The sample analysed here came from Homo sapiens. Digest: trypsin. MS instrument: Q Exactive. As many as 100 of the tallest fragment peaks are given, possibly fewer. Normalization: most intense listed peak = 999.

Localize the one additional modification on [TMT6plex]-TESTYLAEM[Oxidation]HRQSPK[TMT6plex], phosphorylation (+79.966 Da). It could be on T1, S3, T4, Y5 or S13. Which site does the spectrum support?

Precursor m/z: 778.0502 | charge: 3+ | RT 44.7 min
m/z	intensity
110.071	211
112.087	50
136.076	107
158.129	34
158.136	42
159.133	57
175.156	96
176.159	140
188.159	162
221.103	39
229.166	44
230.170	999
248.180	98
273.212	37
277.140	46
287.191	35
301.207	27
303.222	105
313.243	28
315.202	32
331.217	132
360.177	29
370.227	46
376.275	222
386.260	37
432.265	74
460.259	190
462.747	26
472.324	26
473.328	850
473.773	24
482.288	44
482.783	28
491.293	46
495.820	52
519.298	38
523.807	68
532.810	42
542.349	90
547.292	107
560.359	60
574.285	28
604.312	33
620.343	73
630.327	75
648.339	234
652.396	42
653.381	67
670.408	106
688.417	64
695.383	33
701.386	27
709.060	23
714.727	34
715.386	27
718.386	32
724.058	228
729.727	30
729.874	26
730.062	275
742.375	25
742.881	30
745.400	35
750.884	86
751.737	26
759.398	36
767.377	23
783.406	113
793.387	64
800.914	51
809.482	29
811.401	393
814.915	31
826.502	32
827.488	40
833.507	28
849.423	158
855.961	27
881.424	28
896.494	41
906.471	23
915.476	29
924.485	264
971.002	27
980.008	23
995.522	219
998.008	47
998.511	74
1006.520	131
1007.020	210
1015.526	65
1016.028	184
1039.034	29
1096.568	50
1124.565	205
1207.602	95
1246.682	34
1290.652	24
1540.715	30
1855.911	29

[TMT6plex]-TESTYLAEM[Oxidation]HRQS[Phospho]PK[TMT6plex], with S13 as the site. S13 accounts for b5 at 811.401, b6 at 924.485 and b7 at 995.522, which Y5 cannot do. Modification at S13 explains b4 at 648.339, b5 at 811.401 and b6 at 924.485; modification at T4 does not. What is seen for b4 at 648.339, b5 at 811.401 and b6 at 924.485 fits S13 and does not fit S3.

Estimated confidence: 0.99
Labelled peaks: intact tag at 230.17 | y2 at 473.33 | b5 at 811.40 | b6 at 924.49 | b4 at 648.34 | y1 at 376.28 | b7 at 995.52 | imm. H at 110.07 | b8 at 1124.57 | b2 at 460.26 | b1 at 331.22 | a5 at 783.41 | imm. Y at 136.08 | b3 at 547.29 | y4-H3PO4 at 670.41 | a1 at 303.22 | b9-CH4SO at 1207.60 | y3-H3PO4 at 542.35 | b4-H2O at 630.33 | a2 at 432.27 | a4 at 620.34 | b5-H2O at 793.39 | imm. R-NH3 at 112.09 | a8 at 1096.57 | y6-H3PO4++ at 482.29 | a6 at 896.49 | a3 at 519.30 | y5-H3PO4 at 826.50 | b13-H3PO4++ at 881.42 | y5++ at 462.75 | b6-H2O at 906.47